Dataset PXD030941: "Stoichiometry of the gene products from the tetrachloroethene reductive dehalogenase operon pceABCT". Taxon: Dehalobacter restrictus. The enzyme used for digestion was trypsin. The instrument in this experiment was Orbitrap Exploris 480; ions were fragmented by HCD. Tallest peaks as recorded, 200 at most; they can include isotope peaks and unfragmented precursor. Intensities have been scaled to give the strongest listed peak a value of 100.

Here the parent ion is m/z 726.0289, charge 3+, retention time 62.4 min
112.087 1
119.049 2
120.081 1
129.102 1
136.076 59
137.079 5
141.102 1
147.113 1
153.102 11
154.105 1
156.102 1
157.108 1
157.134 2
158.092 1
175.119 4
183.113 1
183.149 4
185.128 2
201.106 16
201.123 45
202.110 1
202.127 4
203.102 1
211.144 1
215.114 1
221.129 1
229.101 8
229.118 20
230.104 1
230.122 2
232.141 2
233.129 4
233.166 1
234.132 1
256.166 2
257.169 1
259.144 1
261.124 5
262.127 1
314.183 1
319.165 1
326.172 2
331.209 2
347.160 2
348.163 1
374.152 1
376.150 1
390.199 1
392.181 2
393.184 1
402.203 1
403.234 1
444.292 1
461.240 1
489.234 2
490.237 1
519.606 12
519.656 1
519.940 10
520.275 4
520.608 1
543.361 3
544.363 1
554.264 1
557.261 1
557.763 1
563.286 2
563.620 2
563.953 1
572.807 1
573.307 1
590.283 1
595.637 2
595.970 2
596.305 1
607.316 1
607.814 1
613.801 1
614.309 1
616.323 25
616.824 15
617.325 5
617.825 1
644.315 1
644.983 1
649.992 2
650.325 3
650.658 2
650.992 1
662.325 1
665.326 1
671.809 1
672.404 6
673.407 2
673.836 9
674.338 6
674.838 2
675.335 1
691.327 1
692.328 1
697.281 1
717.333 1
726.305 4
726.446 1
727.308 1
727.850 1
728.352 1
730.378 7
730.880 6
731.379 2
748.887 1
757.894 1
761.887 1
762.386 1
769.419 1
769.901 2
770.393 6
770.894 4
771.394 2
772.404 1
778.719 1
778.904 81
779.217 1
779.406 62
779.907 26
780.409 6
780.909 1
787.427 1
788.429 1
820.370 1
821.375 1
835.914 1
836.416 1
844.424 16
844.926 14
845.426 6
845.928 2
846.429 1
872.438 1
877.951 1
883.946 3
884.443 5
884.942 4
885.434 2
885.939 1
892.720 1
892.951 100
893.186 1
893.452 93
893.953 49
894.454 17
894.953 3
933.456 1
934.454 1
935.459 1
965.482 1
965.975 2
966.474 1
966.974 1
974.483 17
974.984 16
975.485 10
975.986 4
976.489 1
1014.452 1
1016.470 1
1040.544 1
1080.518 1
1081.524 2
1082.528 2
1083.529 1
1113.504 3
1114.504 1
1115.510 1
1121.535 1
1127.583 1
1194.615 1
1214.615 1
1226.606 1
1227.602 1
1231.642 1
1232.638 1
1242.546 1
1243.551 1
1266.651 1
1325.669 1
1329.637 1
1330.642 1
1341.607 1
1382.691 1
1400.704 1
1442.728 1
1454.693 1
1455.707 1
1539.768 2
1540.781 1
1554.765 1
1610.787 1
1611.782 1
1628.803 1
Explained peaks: 175.119 [y1]; 232.141 [y2]; 331.209 [y3]; 444.292 [y4]; 543.361 [y5]; 672.404 [y6]; 787.427 [y7]; 572.807 [y10²⁺]; 1231.642 [y11]; 616.323 [y11²⁺]; 673.836 [y12²⁺]; 730.378 [y13²⁺]; 778.904 [y14²⁺]; 844.424 [y15²⁺]; 892.951 [y16²⁺]; 595.637 [y16³⁺]; 974.483 [y17²⁺]; 649.992 [y17³⁺]; 229.118 [b2]; 392.181 [b3]; 489.234 [b4]; 717.333 [b6]; 157.108 [y1-H2O]; 158.092 [y1-NH3]; 215.114 [y2-NH3]; 314.183 [y3-NH3]; 769.419 [y7-H2O]; 1040.544 [y9-NH3]; 1127.583 [y10-NH3]; 1214.615 [y11-NH3]; 607.316 [y11-H2O²⁺]; 607.814 [y11-NH3²⁺]; 1329.637 [y12-NH3]; 665.326 [y12-NH3²⁺]; 1442.728 [y13-NH3]; 1539.768 [y14-NH3]; 769.901 [y14-H2O²⁺]; 835.914 [y15-NH3²⁺]; 883.946 [y16-H2O²⁺]; 884.443 [y16-NH3²⁺]; 965.482 [y17-H2O²⁺]; 965.975 [y17-NH3²⁺]; 1014.452 [b9-H2O]; 201.123 [a2]; 461.240 [a4]; 183.149 [int PL-CO]; 201.106 [int PM-CO]; 211.144 [int PL]; 229.101 [int PM]; 233.129 [int YP-CO]; 261.124 [int YP]; 326.172 [int PLD]; 554.264 [int PMPLD]; 112.087 [Imm-R-NH3]; 136.076 [Imm-Y]; 137.079 [Imm-Y isotope]; 202.110 [int PM-CO isotope]; 202.127 [a2 isotope]; 230.104 [int PM isotope]; 230.122 [b2 isotope]; 234.132 [int YP-CO isotope]; 262.127 [int YP isotope]; 393.184 [b3 isotope]; 490.237 [b4 isotope]; 544.363 [y5 isotope]; 573.307 [y10²⁺ isotope]; 595.970 [y16³⁺ isotope]; 596.305 [y16³⁺ 2nd isotope]; 616.824 [y11²⁺ isotope]; 617.325 [y11²⁺ 2nd isotope]; 617.825 [y11²⁺ 3rd isotope]; 650.325 [y17³⁺ isotope]; 650.658 [y17³⁺ 2nd isotope]; 650.992 [y17³⁺ 3rd isotope]; 673.407 [y6 isotope]; 674.338 [y12²⁺ isotope]; 674.838 [y12²⁺ 2nd isotope]; 675.335 [y12²⁺ 3rd isotope]; 730.880 [y13²⁺ isotope]; 731.379 [y13²⁺ 2nd isotope]; 779.406 [y14²⁺ isotope]; 779.907 [y14²⁺ 2nd isotope]; 780.409 [y14²⁺ 3rd isotope]; 788.429 [y7 isotope]; 836.416 [y15-NH3²⁺ isotope]; 844.926 [y15²⁺ isotope]; 845.426 [y15²⁺ 2nd isotope]; 845.928 [y15²⁺ 3rd isotope]; 884.942 [y16-NH3²⁺ isotope]; 893.452 [y16²⁺ isotope]; 893.953 [y16²⁺ 2nd isotope]; 894.454 [y16²⁺ 3rd isotope]; 966.474 [y17-NH3²⁺ isotope]; 966.974 [y17-NH3²⁺ 2nd isotope]; 974.984 [y17²⁺ isotope]; 975.485 [y17²⁺ 2nd isotope]; 975.986 [y17²⁺ 3rd isotope]; 1232.638 [y11 isotope]; 1330.642 [y12-NH3 isotope]; 1540.781 [y14-NH3 isotope]
Potential peptides:
  DIYPMPLDSSNRDEVLVGR (confidence 0.99)
PTMs: none | Theoretical neutral mass: 2175.0630 Da | Share of listed intensity explained: 87% | Bonds covered: 15 of 18 | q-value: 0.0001 | Order not shown by the fragments: D1-I2, S10-R12